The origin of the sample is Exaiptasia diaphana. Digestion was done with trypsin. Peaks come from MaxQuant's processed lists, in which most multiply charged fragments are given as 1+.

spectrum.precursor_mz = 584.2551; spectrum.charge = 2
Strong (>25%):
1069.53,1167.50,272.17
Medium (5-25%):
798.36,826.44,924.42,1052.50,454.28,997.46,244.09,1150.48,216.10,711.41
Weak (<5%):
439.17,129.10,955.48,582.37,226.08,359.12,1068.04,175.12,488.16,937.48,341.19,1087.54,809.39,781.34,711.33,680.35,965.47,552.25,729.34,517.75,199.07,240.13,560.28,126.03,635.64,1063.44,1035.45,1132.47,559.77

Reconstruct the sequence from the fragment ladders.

For the precursor at m/z 584.2551 in charge state 2+, the neutral mass is 1166.496 Da.

The y series goes from the C-terminus, and its starting value is water plus a proton (19.018):
y1 175.12: +156.10 = R
y2 272.17: +97.05 = P
y3 439.17: +167.00 = S(+79.97)
y4 552.25: +113.08 = L/I
y5 680.35: +128.10 = K
y6 809.39: +129.04 = E
y7 924.42: +115.03 = D
From the end of the y ladder to the whole peptide (MH+): 243.08 = a gap, perhaps D + Q, or E + N, or G + W

b ladder, read from the N-terminal end, beginning with a proton (1.007):
b2 244.09: +243.08 = a gap, perhaps D + Q, or E + N, or G + W
b3 359.12: +115.03 = D
b4 488.16: +129.04 = E
b6 729.34: +241.18 = a gap, perhaps K + L/I
What remains between the final b ion and the whole peptide (MH+, less water)? 420.15 = residues left unassigned

Reading, N- to C-terminus: [243.08 Da]DEKLS[Phospho]PR (unresolved stretches are given as masses). I and L are not distinguished.

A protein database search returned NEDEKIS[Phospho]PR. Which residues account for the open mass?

243.08: NE, 243.086 by calculation
Whole peptide: calculated 1166.497 Da, measured 1166.496.

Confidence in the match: 0.99
Fragment assignments:
- y1, 175.12
- a2, 216.10
- b2-H2O, 226.08
- b2, 244.09
- y2, 272.17
- y3-H3PO4, 341.19
- b3, 359.12
- y3, 439.17
- y4-H3PO4, 454.28
- b4, 488.16
- y4, 552.25
- y5-H3PO4, 582.37
- y5, 680.35
- b6-H2O, 711.33
- y6-H3PO4, 711.41
- b6, 729.34
- b7-H3PO4, 798.36
- y6, 809.39
- y7-H3PO4, 826.44
- y7, 924.42
- y8-H3PO4, 955.48
- y8-H2O, 1035.45
- prec, 1167.50